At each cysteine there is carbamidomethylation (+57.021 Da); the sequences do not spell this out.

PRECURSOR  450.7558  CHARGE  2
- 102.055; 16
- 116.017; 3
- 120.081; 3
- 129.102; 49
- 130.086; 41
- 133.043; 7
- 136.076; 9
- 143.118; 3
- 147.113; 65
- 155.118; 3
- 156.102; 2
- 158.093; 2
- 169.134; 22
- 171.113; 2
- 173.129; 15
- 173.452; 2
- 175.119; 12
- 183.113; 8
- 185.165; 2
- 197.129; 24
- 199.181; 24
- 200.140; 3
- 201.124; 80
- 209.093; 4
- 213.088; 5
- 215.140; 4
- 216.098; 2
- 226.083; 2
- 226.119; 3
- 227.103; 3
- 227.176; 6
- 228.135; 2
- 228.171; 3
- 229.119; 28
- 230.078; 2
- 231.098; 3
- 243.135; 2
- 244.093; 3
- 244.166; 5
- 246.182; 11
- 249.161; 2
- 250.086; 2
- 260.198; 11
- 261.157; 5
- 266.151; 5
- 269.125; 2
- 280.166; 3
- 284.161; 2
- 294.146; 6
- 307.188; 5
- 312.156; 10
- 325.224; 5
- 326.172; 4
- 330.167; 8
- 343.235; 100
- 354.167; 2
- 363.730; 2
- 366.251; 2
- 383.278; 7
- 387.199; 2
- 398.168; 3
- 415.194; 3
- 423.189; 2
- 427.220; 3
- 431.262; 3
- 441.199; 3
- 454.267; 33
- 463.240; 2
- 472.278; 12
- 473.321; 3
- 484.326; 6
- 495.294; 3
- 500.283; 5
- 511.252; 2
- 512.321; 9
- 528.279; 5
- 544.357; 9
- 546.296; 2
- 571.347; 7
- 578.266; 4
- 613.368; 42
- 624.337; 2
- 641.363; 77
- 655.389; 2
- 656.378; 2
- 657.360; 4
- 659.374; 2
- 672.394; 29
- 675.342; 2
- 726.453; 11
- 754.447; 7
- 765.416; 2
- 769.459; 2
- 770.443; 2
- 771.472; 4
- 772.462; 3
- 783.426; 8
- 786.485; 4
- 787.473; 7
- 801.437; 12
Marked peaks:
147.113	y1
246.182	y2
343.235	y3
472.278	y4
571.347	y5
672.394	y6
801.437	y7
229.119	b2
330.167	b3
129.102	y1-H2O
130.086	y1-NH3
228.171	y2-H2O
325.224	y3-H2O
454.267	y4-H2O
783.426	y7-H2O
312.156	b3-H2O
201.124	a2
169.134	PV-CO internal
197.129	PV internal
209.093	EP-H2O internal
213.088	ET-H2O internal
227.103	EP internal
231.098	ET internal
326.172	VEP internal
427.220	TVEP internal
102.055	immonium E
Best candidate: VETVEPVK
P(correct): 99%
Calculated monoisotopic mass: 899.4964 Da
Error: +0.7 ppm
Share of listed intensity explained: 58%
Bonds covered: 7 of 7
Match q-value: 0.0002
Observed mass: 899.497 Da
Order taken from the database: none

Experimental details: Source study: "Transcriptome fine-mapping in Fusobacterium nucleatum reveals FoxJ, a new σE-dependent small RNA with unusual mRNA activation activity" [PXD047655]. Organism(s): Fusobacterium nucleatum subsp. nucleatum ATCC 23726. Sample details: strain: ATCC 23726; material: cells; genome: NZ_CP028109.1. The proteins were cleaved with trypsin. Fragmentation: HCD; instrument: Orbitrap Fusion.